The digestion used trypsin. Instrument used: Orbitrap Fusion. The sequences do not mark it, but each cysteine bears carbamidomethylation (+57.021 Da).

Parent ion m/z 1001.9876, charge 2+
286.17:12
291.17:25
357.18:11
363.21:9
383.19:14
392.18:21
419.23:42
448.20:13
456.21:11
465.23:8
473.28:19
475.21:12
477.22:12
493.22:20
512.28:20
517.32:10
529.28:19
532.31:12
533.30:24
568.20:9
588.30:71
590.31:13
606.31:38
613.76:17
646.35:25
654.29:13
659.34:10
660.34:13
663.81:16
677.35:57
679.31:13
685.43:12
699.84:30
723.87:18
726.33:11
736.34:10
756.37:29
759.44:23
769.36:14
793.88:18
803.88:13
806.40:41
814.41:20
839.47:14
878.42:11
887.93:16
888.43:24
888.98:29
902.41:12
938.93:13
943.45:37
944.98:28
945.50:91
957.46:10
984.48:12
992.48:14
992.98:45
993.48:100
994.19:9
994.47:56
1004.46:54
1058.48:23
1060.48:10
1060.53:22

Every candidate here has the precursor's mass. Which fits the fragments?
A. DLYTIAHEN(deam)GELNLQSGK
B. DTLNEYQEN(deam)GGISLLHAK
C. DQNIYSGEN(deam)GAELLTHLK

A
b and y ions that find a matching peak: 18 for A, 0 for B and 0 for C.

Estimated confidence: 0.99
Matched peaks:
mz,ion
993.48,prec-NH3++
945.50,y9
588.30,b5-H2O
677.35,b6
992.98,prec-H2O++
419.23,y4
806.40,y15++
606.31,b5
943.45,b8
291.17,y3
646.35,y6
888.43,y16++ isotope
1058.48,b9
759.44,y7
1060.53,y10
392.18,b3
493.22,b4
814.41,b7
613.76,b11-H2O++
887.93,y16++
679.31,b12++
532.31,y5
475.21,b4-H2O
357.18,internal-ELN
736.34,b13++
659.34,b6-H2O
465.23,a4